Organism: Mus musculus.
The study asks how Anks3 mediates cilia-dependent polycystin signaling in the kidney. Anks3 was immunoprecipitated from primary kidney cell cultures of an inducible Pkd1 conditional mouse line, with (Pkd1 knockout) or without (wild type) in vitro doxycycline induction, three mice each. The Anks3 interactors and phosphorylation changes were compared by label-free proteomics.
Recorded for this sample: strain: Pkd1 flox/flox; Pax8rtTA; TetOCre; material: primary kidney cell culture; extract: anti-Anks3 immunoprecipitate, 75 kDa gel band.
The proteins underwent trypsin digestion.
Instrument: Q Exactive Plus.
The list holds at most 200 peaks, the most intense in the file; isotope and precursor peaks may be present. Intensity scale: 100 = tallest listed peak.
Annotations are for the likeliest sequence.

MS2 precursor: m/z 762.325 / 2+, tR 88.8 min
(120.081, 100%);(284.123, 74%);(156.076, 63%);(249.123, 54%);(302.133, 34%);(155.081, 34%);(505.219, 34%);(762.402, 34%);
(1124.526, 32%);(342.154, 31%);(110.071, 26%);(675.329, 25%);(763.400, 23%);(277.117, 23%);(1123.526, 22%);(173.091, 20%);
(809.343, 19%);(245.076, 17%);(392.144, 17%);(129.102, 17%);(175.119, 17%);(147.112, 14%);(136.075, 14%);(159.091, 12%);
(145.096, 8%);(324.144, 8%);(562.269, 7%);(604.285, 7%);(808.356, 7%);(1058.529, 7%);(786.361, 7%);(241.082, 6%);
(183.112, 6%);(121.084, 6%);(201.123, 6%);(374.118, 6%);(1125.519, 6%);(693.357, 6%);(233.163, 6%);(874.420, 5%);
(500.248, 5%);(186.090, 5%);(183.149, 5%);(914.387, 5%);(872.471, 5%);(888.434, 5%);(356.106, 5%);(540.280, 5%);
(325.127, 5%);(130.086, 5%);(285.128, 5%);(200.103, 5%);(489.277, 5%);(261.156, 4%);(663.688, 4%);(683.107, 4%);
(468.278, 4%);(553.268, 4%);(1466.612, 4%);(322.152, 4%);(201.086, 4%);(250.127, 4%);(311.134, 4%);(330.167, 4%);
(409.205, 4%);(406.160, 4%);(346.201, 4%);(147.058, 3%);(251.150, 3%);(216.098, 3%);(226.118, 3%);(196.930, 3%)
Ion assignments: y1 (156.08), y2 (342.15), y3 (505.22), y4 (604.29), y5 (675.33), y7 (874.42), b2 (277.12), b3 (392.14), y2-H2O (324.14), y6-NH3 (786.36), a2 (249.12), int(EA-CO) (173.09), int(AQ) (200.10), int(EA) (201.09), int(ED) (245.08), int(EDE-H2O) (356.11), int(EDE) (374.12), imm(H) (110.07), imm(F) (120.08), imm(Y) (136.08), imm(W) (159.09), imm(F) M+1 (121.08), a2 M+1 (250.13)
Rank 1: FEDEEAQAVYWH
Match probability: 99%
Modified residues: none
Molecular formula: C70H90N16O23
Calculated monoisotopic mass: 1522.6365 Da
Share of listed intensity explained: 49%
Species: Mus musculus
Measured neutral mass: 1522.635 Da
Stretches of unproven order: F1-E2, A6-Q7